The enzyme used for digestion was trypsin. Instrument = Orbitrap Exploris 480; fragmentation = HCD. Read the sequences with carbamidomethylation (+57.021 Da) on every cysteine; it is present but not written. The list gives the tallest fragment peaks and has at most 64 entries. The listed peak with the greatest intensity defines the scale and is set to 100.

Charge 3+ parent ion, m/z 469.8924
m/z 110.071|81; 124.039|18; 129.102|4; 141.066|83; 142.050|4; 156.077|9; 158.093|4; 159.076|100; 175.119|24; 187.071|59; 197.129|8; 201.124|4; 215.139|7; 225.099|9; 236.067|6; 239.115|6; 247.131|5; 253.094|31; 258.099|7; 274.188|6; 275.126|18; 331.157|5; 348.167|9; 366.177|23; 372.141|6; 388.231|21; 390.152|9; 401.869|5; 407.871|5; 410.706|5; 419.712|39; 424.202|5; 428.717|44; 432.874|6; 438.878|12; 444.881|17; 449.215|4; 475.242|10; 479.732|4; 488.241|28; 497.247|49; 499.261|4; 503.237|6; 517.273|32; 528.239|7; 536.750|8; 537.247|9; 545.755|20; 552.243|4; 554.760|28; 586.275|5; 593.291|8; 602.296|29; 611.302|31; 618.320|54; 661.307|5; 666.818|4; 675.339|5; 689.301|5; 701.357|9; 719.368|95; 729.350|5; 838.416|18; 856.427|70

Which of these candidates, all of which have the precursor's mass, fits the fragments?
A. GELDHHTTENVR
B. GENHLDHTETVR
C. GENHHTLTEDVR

A (GELDHHTTENVR). Matched b and y ions stand at 14 for A, 4 for B and 4 for C.

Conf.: near certain, 99%
Interpreted peaks:
a2: 159.076
y6: 719.368
imm. H: 110.071
y7: 856.427
b2: 187.071
y5: 618.320
y8++: 497.247
y7++: 428.717
y7-H2O++: 419.712
y4: 517.273
int DH: 253.094
y10++: 611.302
y10-H2O++: 602.296
y8-H2O++: 488.241
y9++: 554.760
y1: 175.119
int LDH: 366.177
y3: 388.231
y9-H2O++: 545.755
y7-H2O: 838.416
int HH: 275.126
y6-H2O: 701.357
int DHH: 390.152
int DH-CO: 225.099
int LDHH: 503.237
int HT: 239.115
y2: 274.188
b6: 689.301
int HH-CO: 247.131
y10+++: 407.871
a6: 661.307
y1-NH3: 158.093
y4-H2O: 499.261
b5: 552.243
y11-H2O++: 666.818